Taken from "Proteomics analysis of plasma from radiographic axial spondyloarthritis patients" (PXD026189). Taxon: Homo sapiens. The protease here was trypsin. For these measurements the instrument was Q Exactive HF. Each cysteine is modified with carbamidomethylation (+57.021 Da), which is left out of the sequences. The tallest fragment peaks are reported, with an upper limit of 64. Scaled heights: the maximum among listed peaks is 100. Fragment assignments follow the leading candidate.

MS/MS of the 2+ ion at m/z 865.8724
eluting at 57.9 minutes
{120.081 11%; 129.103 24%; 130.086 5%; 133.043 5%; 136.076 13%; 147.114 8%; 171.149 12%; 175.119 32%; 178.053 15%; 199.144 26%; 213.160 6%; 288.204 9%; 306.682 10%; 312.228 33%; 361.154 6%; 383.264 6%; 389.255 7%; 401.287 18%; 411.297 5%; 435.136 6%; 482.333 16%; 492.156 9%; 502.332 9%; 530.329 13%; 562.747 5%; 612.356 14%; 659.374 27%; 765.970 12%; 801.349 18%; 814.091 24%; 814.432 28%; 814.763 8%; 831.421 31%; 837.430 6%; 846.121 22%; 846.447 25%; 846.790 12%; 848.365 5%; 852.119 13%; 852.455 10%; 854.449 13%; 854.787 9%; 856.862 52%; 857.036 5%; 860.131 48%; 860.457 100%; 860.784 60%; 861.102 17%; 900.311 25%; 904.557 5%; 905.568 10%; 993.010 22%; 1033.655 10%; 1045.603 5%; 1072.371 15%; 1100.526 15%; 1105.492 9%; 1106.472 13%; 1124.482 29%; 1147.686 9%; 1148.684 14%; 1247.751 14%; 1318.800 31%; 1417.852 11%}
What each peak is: 175.119 = y1, 288.204 = y2, 401.287 = y3, 530.329 = y4, 659.374 = y5, 831.421 = y7, 1100.526 = y10, 900.311 = b8, 1072.371 = b10, 856.862 = prec-H2O++, 133.043 = imm(C(cam)), 136.076 = imm(Y)
Proposed sequence: EYCGVPGDGDEELLR and a sodium ion in place of a proton (+21.982 Da), position not fixed by the fragments
Match probability: 0.90
Source protein: Protein AMBP (AMBP, P02760); Protein positions: 335-349; Protein's organism: Homo sapiens